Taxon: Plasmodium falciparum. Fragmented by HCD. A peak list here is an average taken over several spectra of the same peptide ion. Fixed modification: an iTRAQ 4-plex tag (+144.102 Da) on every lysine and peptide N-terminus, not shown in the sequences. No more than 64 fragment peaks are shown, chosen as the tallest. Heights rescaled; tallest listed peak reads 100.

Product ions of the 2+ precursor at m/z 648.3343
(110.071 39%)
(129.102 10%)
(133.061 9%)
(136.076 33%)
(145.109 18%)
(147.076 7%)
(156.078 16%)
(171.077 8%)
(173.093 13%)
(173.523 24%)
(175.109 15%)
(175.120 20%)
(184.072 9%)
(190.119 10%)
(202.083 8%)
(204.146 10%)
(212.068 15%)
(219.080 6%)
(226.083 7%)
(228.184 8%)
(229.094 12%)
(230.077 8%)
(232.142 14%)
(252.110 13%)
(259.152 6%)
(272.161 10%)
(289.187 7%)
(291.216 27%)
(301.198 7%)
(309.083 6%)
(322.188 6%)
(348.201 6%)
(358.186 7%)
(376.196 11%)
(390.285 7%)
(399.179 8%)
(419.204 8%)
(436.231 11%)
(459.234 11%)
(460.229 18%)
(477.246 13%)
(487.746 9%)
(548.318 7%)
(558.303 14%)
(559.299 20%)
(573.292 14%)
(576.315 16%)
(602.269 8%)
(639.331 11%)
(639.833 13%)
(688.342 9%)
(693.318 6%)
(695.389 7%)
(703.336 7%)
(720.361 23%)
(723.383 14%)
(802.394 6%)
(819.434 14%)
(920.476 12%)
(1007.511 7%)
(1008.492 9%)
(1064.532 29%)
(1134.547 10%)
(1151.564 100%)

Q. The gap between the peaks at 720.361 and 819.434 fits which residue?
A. The distance between the peaks is 99.073, which fits the residue mass of valine (V), 99.068.

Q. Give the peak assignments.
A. 175.12 [y1], 322.19 [y2], 436.23 [y3], 573.29 [y4], 720.36 [y5], 819.43 [y6], 920.48 [y7], 1007.51 [y8], 1064.53 [y9], 232.14 [b1], 376.20 [b3], 477.25 [b4], 576.32 [b5], 723.38 [b6], 487.75 [b8++], 419.20 [y3-NH3], 703.34 [y5-NH3], 358.19 [b3-H2O], 459.23 [b4-H2O], 558.30 [b5-H2O], 204.15 [a1], 348.20 [a3], 548.32 [a5], 695.39 [a6], 639.33 [p-H2O++], 399.18 [int FHN], 110.07 [H immonium], 145.11 [intact tag], 639.83 [p-H2O++ isotope]

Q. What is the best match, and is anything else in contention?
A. SGSTVFHNFR
Estimated confidence: 99%

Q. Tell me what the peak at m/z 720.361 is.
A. The ion observed at m/z 720.361 is y5. It represents the last 5 residues (FHNFR), charge 1+.

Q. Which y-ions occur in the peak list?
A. y1, y2, y3, y4, y5, y6, y7, y8 and y9.